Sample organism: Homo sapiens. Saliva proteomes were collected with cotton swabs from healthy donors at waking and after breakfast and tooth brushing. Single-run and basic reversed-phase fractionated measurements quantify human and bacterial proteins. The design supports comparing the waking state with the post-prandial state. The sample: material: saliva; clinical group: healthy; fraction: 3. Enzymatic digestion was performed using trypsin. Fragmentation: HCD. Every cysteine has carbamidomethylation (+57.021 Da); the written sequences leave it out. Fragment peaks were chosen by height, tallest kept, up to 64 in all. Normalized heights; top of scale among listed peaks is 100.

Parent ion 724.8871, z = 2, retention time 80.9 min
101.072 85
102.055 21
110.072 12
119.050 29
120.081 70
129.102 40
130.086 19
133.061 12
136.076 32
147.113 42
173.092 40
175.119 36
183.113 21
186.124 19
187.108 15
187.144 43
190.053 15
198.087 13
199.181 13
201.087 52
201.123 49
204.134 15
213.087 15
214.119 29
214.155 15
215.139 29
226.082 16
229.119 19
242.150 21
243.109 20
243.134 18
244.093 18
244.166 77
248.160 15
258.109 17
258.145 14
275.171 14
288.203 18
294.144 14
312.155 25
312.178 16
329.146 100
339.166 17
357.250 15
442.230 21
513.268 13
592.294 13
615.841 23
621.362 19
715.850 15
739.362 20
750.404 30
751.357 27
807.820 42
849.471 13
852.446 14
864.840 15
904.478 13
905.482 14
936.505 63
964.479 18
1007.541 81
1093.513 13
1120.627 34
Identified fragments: immonium Q = 101.072 | immonium E = 102.055 | y1-18 = 129.102 | y1-17 = 130.086 | immonium Y = 136.076 | y1 = 147.113 | a2 = 173.092 | b2 = 201.087 | y2 = 244.166 | internal-ASV = 258.145 | b3 = 329.146 | y3 = 357.250 | b4 = 442.230 | b5 = 513.268 | y11-18^2 = 615.841 | y5 = 621.362 | y6 = 750.404 | y7 = 849.471 | y8 = 936.505 | y9 = 1007.541 | y10 = 1120.627
Suggested sequence: AEQLASVQ(deam)YTLPK (0.99)
Formula: C65H105N15O22
Error: +2.6 ppm
Share of listed intensity explained: 48%
From protein: Tight junction protein 1 (TJP1, Q07157)
Position in protein: 580-592
Protein's organism: Homo sapiens